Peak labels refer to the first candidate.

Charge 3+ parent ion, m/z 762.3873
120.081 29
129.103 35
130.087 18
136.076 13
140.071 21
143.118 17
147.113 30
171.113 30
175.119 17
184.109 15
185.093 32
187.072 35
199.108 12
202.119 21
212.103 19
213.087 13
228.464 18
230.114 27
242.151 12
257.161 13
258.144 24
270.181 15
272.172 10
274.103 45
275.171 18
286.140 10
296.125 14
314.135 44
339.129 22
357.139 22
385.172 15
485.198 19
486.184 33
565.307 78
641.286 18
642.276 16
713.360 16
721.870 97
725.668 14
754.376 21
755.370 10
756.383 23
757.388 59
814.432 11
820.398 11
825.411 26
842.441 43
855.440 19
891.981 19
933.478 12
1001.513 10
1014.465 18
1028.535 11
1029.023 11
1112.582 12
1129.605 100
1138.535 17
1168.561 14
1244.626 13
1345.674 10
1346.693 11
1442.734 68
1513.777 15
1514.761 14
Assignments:
- 1129.605: y9
- 721.870: y12^2
- 565.307: y9^2
- 1442.734: y12
- 757.388: y13^2
- 274.103: int SGE
- 314.135: int PTD
- 842.441: y15^2
- 129.103: y1-18
- 187.072: int GE
- 486.184: b5-17
- 147.113: y1
- 171.113: int GL
- 230.114: b2
- 825.411: b9-18
- 258.144: y2-17
- 756.383: precursor-18^3
- 357.139: b4-17
- 754.376: b8-18
- 202.119: a2
- 212.103: b2-18
- 485.198: b5-18
- 891.981: y16^2
- 641.286: b7-18
- 275.171: y2
- 130.087: y1-17
- 143.118: int GL-28
- 1138.535: b12-18
- 713.360: y12-17^2
- 642.276: b7-17
- 385.172: int APTD
- 270.181: int VGL
- 1513.777: y13
- 296.125: int PTD-18
- 1244.626: y10
- 257.161: y2-18
- 213.087: b2-17
- 933.478: y7
- 242.151: int GLA
- 199.108: int PT
- 1112.582: y9-17
- 820.398: y6
- 1345.674: y11
- 286.140: int GEV
ID: QTSGEVGLAPTDPVLREMEQK
Estimated confidence: 99%
Competing matches: none
Elemental formula: C96H161N27O35S; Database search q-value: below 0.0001; Protein match: E3 ubiquitin-protein ligase RNF169 (RNF169, Q8NCN4); Position in protein: 642-662; Organism: Homo sapiens; Neutral mass: 2284.140 Da

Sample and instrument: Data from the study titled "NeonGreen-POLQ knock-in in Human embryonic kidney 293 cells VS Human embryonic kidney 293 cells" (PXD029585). In terms of species, the sample is from Homo sapiens. Sample conditions: strain: HEK-293T; material: nuclear extract; extract: mNeonGreen-Trap immunoprecipitation. The digest was prepared with trypsin. The measurements used Orbitrap Exploris 480 as the mass spectrometer and HCD for fragmentation.